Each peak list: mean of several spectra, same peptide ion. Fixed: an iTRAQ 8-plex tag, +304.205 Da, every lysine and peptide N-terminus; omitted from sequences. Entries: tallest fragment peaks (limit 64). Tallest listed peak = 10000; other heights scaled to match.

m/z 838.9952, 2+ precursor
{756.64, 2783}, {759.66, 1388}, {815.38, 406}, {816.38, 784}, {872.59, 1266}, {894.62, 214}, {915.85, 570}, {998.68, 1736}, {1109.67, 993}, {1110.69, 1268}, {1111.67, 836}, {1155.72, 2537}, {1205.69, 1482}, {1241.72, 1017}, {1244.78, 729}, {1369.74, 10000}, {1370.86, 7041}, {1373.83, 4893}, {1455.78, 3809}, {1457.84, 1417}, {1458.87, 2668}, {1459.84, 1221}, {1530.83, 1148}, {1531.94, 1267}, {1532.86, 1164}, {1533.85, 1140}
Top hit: VFQIEYAAK
Confidence in the match: 90%
Modified residues: only the fixed ones | Share of listed intensity explained: 15% | Backbone bonds with an ion: 3 of 8 | Protein's organism: Arabidopsis thaliana | Order not fixed by the main ion series: V1-Q3, I4-E5, Y6-A7, A8-K9
Annotated peaks:
mz,ion
756.64,y(4)
998.68,y(6)
1109.67,y(7)-NH3
1155.72,b(7)

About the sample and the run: Organism: Arabidopsis thaliana. Method used for fragmentation: CID. Fragment masses are of low resolution, good to about 0.5 m/z.